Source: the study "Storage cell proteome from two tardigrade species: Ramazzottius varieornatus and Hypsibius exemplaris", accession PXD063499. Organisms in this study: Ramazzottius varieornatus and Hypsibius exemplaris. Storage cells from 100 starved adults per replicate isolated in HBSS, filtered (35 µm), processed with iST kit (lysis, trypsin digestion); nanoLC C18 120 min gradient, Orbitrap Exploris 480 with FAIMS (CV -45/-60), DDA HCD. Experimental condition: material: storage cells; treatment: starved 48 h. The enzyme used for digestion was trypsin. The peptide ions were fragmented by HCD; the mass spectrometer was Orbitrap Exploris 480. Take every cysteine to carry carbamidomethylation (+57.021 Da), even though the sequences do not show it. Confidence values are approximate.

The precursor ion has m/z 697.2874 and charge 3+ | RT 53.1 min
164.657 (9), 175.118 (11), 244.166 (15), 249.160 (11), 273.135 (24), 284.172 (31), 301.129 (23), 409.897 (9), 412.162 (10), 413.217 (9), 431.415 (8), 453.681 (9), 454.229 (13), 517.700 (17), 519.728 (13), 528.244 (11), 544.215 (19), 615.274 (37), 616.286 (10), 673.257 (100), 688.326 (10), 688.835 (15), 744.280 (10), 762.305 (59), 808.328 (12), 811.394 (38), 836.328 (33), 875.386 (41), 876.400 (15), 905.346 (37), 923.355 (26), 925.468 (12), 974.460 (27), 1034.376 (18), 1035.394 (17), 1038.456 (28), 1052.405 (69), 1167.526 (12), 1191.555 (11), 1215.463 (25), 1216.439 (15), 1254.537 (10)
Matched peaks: [(273.135, "a2"), (284.172, "y2"), (301.129, "b2"), (412.162, "b3-H2O"), (413.217, "y3"), (517.700, "b8-H2O++"), (519.728, "y8++"), (528.244, "y4"), (544.215, "b4"), (615.274, "y5"), (673.257, "b5"), (762.305, "y6"), (808.328, "a6"), (811.394, "y7-CH4SO"), (836.328, "b6"), (875.386, "y7"), (905.346, "b7-H2O"), (923.355, "b7"), (974.460, "y8-CH4SO"), (1034.376, "b8-H2O"), (1038.456, "y8"), (1052.405, "b8"), (1215.463, "b9"), (1254.537, "y10")]
Best candidate: HYENEYSEYLM[Oxidation]SDEHK
Match confidence: 99%
Could also be: nothing close
PTMs: oxidation on M11
Precursor mass error: +1.6 ppm
Matched intensity: 77%
Bonds covered: 12 of 15
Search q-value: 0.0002
Source protein: Cytochrome b-c1 complex subunit 8 (RvY_01500-1, A0A1D1UML4)
Location: 88-103